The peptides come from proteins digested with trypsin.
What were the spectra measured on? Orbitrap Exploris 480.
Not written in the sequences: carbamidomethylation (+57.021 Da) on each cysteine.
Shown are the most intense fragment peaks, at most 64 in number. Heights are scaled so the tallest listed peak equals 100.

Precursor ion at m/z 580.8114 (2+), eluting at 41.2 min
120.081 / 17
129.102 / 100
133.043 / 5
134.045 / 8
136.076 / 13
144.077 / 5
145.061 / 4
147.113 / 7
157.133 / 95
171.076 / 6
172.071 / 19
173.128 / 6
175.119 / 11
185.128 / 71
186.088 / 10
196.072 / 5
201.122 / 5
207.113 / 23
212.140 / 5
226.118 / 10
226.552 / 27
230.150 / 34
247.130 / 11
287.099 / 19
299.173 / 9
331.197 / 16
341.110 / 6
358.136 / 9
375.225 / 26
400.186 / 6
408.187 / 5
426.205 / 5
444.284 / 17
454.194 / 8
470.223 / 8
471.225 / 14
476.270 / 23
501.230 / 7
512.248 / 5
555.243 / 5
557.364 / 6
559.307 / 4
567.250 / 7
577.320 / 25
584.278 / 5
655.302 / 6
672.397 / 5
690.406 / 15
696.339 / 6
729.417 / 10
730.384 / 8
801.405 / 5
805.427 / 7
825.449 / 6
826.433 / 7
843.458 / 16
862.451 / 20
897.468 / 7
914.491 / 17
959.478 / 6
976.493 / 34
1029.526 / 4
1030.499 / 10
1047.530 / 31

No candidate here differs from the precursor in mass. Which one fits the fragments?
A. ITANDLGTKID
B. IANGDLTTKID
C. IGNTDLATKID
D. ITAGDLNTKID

Answer B: IANGDLTTKID. The matched b and y ions number 6 for A, 14 for B, 7 for C and 6 for D.

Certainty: very high
Peak labels: a2 = 157.133, b2 = 185.128, TK internal = 230.150, y9 = 976.493, y10 = 1047.530, y3 = 375.225, y5 = 577.320, y4 = 476.270, y8 = 862.451, NGD internal = 287.099, NG internal = 172.071, b9 = 914.491, LTTK internal = 444.284, TTK internal = 331.197, y6 = 690.406, b5 = 471.225, y2 = 247.130, y10-17 = 1030.499, AN internal = 186.088, b3 = 299.173, ANGD internal = 358.136, b5-17 = 454.194, y1 = 134.045, b9-17 = 897.468, y7 = 805.427, NGDL internal = 400.186, y9-17 = 959.478, TK-18 internal = 212.140, NG-28 internal = 144.077, y6-18 = 672.397, y5-18 = 559.307, y10-18 = 1029.526